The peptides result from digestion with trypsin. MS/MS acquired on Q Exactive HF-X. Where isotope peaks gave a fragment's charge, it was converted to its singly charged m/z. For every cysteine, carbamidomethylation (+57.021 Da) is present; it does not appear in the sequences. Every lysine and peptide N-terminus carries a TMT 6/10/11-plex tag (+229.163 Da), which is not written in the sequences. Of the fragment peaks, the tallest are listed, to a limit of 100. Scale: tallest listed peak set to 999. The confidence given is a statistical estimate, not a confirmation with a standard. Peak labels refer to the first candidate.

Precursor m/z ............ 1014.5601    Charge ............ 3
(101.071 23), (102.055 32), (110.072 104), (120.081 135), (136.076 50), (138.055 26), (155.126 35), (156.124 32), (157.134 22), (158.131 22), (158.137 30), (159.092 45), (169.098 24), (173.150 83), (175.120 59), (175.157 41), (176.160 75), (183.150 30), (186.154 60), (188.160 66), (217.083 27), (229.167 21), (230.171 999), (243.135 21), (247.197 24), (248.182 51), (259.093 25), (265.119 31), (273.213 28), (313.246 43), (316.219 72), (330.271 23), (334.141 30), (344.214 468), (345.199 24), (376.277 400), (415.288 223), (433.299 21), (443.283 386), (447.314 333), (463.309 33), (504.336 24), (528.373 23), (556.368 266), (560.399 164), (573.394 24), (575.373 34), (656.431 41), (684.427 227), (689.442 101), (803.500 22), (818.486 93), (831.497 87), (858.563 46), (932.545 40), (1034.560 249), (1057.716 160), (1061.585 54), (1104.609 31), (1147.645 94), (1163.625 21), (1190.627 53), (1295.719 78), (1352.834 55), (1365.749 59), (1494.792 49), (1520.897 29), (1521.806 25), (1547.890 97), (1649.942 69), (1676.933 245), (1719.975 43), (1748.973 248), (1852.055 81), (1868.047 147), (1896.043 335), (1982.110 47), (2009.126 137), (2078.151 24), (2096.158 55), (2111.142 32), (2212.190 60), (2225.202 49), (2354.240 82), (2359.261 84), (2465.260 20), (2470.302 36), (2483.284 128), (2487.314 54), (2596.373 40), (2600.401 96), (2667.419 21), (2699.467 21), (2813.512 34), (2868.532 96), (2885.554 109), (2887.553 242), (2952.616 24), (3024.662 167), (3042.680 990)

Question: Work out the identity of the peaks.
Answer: 101.071 (imm(Q)) | 102.055 (imm(E)) | 120.081 (imm(F)) | 230.171 (intact tag) | 316.219 (a1) | 344.214 (b1) | 376.277 (y1) | 415.288 (a2) | 443.283 (b2) | 447.314 (y2) | 528.373 (a3) | 556.368 (b3) | 560.399 (y3) | 656.431 (a4) | 684.427 (b4) | 689.442 (y4) | 803.500 (a5) | 818.486 (y5) | 831.497 (b5) | 932.545 (b6) | 1034.560 (y7) | 1061.585 (b7) | 1147.645 (y8) | 1190.627 (b8) | 1365.749 (y10) | 1494.792 (y11) | 1547.890 (b9) | 1676.933 (b10) | 1852.055 (y12) | 2465.260 (b17-NH3)

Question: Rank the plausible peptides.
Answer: NVLQFTEEKEAFISEEEIAK - almost certain, 99%

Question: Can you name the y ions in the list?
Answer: y1, y2, y3, y4, y5, y7, y8, y10, y11 and y12.

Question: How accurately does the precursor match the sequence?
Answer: The m/z calculates to 1014.5598, so the error is +0.2 ppm.